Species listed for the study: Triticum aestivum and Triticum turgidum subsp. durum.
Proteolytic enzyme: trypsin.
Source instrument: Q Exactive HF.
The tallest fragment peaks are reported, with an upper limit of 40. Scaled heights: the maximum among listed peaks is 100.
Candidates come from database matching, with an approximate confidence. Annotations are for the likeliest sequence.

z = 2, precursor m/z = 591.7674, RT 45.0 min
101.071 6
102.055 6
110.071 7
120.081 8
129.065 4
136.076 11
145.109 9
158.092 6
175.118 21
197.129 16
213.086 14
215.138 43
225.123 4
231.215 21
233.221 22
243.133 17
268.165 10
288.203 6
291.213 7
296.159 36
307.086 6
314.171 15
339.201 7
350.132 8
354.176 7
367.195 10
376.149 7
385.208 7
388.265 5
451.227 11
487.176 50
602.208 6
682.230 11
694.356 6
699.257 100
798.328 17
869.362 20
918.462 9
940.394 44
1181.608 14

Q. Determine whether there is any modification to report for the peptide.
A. Yes - methylthio (MMTS) blocking on C9.

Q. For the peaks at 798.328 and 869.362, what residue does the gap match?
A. The residue matching the gap of 71.034 is alanine (A), residue mass 71.037.

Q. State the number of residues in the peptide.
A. Its length is 10 residues.

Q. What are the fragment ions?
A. 175.118 y1+ | 487.176 y3+ | 602.208 y4+ | 699.257 y5+ | 350.132 y5++ | 798.328 y6+ | 869.362 y7+ | 940.394 y8+ | 243.133 b2+ | 314.171 b3+ | 385.208 b4+ | 158.092 y1-NH3+ | 307.086 y2-NH3+ | 682.230 y5-NH3+ | 225.123 b2-H2O+ | 296.159 b3-H2O+ | 367.195 b4-H2O+ | 102.055 a1+ | 215.138 a2+ | 197.129 int. VP | 213.086 int. PD | 268.165 int. AVP | 339.201 int. AAVP | 376.149 int. PDY | 136.076 imm. Y

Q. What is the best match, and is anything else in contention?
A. ELAAVPDYC(mmts)R
Estimated confidence: 99%
Not ruled out: nothing close

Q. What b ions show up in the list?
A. b2, b3 and b4.

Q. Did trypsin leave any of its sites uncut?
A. Zero missed sites.

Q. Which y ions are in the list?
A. y1, y3, y4, y5, y6, y7 and y8.